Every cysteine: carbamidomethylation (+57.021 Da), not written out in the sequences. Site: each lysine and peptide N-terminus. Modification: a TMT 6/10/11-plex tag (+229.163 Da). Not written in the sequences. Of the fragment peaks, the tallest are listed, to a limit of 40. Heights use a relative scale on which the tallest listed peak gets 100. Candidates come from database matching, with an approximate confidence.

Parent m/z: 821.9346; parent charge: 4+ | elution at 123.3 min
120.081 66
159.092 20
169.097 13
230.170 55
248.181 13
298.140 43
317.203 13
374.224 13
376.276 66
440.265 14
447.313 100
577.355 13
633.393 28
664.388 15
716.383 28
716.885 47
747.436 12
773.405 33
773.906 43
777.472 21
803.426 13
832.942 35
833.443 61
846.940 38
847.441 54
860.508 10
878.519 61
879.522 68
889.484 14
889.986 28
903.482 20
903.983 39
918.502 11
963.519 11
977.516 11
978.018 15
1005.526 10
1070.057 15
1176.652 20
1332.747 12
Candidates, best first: {"SGPFGQLFRPDNFIFGQTGAGNNWAK": 0.99}
Modifications: only the fixed ones
Monoisotopic mass: 3283.6933 Da
Error: +4.9 ppm
Protein's organism: Mus musculus
Observed mass: 3283.709 Da
Ion assignments:
mz,ion
376.276,y1
447.313,y2
633.393,y3
747.436,y4
918.502,y6
317.203,b1
374.224,b2
803.426,b6
716.383,b11++
773.405,b12++
846.940,b13++
903.482,b14++
1005.526,b16++
120.081,F immonium
159.092,W immonium
230.170,cleaved tag
716.885,b11++ 13C
773.906,b12++ 13C
847.441,b13++ 13C
903.983,b14++ 13C

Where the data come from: Derived from Mus musculus. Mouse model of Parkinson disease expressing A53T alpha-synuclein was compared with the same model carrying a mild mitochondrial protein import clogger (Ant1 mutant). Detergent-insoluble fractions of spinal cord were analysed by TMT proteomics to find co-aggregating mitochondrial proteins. The sample: material: spinal cord, Triton X-100 insoluble fraction; extract: 0.5% Triton X-100 insoluble fraction. Peptides were produced with trypsin as the protease. Instrument of acquisition: Orbitrap Fusion Lumos.